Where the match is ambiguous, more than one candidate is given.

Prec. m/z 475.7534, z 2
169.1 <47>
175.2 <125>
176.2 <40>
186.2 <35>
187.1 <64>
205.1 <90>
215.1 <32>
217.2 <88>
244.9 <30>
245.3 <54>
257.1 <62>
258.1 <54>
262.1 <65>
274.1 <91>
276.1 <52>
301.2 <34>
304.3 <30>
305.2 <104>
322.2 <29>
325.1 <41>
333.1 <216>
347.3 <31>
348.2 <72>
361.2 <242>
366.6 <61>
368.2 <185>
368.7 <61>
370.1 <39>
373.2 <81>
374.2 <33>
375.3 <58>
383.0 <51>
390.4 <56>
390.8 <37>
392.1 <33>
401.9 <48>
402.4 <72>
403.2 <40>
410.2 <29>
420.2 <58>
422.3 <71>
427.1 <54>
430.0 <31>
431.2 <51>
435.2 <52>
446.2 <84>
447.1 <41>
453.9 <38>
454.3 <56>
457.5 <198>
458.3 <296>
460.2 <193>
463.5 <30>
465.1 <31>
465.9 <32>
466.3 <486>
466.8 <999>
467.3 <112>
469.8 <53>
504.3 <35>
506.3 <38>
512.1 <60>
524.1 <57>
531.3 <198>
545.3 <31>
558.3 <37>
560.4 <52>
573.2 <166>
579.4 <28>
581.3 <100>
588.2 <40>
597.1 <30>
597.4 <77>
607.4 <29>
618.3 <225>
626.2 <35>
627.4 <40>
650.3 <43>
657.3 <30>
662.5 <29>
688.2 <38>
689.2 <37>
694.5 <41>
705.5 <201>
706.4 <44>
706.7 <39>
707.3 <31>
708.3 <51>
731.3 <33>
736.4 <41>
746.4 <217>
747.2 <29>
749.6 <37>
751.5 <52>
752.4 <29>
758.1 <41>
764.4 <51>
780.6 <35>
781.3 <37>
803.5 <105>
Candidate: FGGASASVVR
Posterior probability: 0.99
Theoretical neutral mass: 949.4981 Da | Mass error: -6.2 ppm | Source protein: Uncharacterized protein (AB1Y20_001975, A0AB34J7Q3) | Protein positions: 37-46 | Organism: Prymnesium parvum
Fragment annotation:
- y1, 175.2
- b2-18, 187.1
- b2, 205.1
- b3, 262.1
- y2, 274.1
- a4, 305.2
- b4, 333.1
- y3, 373.2
- b5, 420.2
- y4, 460.2
- precursor-18(2+), 466.8
- y5, 531.3
- y6, 618.3
- y8, 746.4
- y9, 803.5

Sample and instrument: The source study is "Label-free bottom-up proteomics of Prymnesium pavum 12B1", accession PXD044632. Source species: Prymnesium parvum. Sample conditions: strain: 12B1; material: lyophilized cell pellet; extract: tryptic peptides (urea/SDS lysate). Digestion was done with trypsin. MS instrument: Orbitrap Fusion | fragmentation: CID. Fragment masses are of low resolution, good to about 0.5 m/z.